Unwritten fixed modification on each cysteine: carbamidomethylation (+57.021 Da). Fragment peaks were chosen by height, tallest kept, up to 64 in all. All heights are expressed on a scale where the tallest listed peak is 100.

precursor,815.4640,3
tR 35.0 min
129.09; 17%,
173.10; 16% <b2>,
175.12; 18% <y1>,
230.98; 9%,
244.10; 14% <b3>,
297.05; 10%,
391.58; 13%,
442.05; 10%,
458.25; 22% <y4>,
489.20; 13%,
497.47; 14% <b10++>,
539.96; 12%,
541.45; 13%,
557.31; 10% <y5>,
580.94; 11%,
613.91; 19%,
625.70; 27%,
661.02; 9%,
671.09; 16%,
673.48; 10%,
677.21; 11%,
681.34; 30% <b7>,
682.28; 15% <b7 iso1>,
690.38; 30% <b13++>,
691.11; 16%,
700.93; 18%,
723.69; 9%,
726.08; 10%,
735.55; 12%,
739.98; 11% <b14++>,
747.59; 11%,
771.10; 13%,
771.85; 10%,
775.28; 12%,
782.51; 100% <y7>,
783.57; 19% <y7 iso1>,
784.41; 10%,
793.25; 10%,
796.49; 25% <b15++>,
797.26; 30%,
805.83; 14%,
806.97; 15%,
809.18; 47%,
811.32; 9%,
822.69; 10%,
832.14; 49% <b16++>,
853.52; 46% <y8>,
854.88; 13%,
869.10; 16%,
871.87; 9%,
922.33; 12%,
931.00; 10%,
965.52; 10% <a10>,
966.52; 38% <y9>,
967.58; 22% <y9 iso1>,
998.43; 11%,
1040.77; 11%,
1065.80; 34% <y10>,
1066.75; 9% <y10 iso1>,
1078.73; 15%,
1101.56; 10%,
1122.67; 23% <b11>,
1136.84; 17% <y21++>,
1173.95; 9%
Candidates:
#1 TAASGHRLQAEKEVLAPQVVLAR [secure, 99%]
Precursor mass error: +1.7 ppm
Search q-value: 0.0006
Order not fixed by the main ion series: T1-A2, S4-R7, L8-A10, K12-E13, P17-Q18, V20-A22

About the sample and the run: The biological source of the sample is Sus scrofa domesticus. Recorded for this sample: strain: Duroc; material: seminal plasma extracellular vesicles; method: nano-LC C18, Orbitrap Fusion Lumos, positive mode, data-dependent acquisition. The peptides come from proteins digested with trypsin. Acquired with HCD fragmentation. Expect fragment mass errors of up to 0.5 m/z.